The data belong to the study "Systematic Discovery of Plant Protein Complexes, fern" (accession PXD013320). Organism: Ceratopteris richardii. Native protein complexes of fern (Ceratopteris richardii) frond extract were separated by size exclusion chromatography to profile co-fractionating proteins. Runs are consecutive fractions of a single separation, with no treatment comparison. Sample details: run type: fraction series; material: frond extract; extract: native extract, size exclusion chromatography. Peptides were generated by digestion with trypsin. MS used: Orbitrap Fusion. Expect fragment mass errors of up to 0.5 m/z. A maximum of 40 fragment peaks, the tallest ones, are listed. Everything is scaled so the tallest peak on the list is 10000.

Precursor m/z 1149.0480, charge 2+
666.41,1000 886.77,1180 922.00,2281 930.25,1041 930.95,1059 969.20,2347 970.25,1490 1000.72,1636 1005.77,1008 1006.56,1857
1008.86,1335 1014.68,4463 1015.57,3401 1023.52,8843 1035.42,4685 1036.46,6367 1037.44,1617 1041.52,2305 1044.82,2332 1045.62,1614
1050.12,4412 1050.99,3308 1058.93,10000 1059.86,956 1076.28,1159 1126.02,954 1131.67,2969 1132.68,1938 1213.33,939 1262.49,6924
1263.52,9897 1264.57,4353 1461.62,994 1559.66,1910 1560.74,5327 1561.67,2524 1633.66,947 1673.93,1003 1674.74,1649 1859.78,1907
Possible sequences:
- GPIENLSDHLADPTVNNAWAY: moderate, 75%
Precursor neutral mass: 2296.081 Da
Assignments:
1058.93	b20 2+
1262.49	b12
1035.42	y9
1559.66	b15
1006.56	y18-H2O 2+
1076.28	b10
1673.93	b16 or y15